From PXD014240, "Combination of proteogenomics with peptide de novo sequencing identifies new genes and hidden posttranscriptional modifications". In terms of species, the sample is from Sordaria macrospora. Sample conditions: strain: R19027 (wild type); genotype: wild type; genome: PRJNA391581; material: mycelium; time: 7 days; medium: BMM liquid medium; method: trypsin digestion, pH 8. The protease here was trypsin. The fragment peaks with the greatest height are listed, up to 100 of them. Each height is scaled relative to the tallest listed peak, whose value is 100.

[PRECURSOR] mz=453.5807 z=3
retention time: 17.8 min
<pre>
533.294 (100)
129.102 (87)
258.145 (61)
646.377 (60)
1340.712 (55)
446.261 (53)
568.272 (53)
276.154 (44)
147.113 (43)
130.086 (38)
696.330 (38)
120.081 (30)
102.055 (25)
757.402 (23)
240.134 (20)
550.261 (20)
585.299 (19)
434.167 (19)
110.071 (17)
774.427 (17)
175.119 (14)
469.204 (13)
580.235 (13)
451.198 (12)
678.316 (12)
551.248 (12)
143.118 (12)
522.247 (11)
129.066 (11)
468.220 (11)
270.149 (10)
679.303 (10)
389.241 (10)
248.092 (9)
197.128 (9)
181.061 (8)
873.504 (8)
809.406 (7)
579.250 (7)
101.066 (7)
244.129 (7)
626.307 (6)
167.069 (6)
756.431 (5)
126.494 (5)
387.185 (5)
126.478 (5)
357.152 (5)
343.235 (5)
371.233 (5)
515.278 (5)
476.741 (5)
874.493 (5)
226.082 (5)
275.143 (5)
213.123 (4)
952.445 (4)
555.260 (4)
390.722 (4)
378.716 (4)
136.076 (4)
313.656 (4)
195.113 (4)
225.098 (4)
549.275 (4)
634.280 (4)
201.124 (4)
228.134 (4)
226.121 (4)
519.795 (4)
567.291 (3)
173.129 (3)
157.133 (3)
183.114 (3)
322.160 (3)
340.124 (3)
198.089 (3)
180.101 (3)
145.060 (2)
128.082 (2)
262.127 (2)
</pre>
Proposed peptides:
#1 QNDKVQLSGIEK (confidence 99%)
Modifications: none
Backbone bonds with an ion: 8 of 11
Protein match: protein-tyrosine-phosphatase (SMACR_04126, A0A8S8ZIZ7)
Location: 605-616
Precursor neutral mass: 1357.720 Da
Identified fragments:
533.294	y5
129.102	y1-H2O
258.145	y2-H2O
646.377	y6
446.261	y4
568.272	b5-NH3
276.154	y2
147.113	y1
130.086	y1-NH3
696.330	b6-NH3
102.055	E immonium
757.402	y7-NH3
585.299	b5
469.204	b4-NH3
468.220	b4-H2O
389.241	y3
873.504	y8
244.129	int. DK
756.431	y7-H2O
387.185	int. SGIE
371.233	y3-H2O
515.278	y5-H2O
476.741	b9-H2O(2+)
226.082	b2-NH3
378.716	y7-H2O(2+)
225.098	b2-H2O
201.124	int. LS
228.134	int. VQ
567.291	b5-H2O
173.129	int. LS-CO
183.114	int. LS-H2O
340.124	b3-H2O
145.060	int. SG